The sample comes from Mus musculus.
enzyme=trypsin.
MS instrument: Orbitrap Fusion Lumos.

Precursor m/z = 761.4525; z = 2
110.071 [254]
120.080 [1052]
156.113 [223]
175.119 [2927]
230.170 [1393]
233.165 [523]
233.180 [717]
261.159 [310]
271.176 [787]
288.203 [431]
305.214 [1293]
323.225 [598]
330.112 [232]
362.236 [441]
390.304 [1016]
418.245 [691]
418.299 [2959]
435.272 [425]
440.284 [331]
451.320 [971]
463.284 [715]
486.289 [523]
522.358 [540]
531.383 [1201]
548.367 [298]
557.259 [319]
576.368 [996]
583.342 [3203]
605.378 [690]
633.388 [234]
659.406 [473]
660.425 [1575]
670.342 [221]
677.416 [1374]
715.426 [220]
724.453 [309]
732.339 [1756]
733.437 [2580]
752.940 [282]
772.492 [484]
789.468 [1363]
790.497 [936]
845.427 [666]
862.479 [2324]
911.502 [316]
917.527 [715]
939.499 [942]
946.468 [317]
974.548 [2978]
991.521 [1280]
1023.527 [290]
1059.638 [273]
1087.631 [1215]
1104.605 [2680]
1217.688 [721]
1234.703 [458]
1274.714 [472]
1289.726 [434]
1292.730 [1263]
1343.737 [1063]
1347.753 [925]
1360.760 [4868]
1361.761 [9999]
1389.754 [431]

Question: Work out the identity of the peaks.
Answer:
m/z 120.080: F immonium
m/z 175.119: y1
m/z 233.165: int. IF-CO
m/z 261.159: int. IF
m/z 271.176: y2-NH3
m/z 288.203: y2
m/z 305.214: tag ion
m/z 390.304: a1
m/z 418.245: y3-NH3
m/z 418.299: b1
m/z 435.272: y3
m/z 531.383: b2
m/z 605.378: y5
m/z 660.425: b3
m/z 733.437: y6
m/z 752.940: parent-NH3++
m/z 789.468: b4
m/z 862.479: y7
m/z 917.527: b5
m/z 974.548: b6
m/z 991.521: y8
m/z 1059.638: a7
m/z 1087.631: b7
m/z 1104.605: y9
m/z 1234.703: b8

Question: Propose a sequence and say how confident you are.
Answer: (tmtpro)-LLEEQGIFLR
Reliability: 0.99

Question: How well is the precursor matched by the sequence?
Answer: Error +1.1 ppm vs. calculated m/z 761.4516.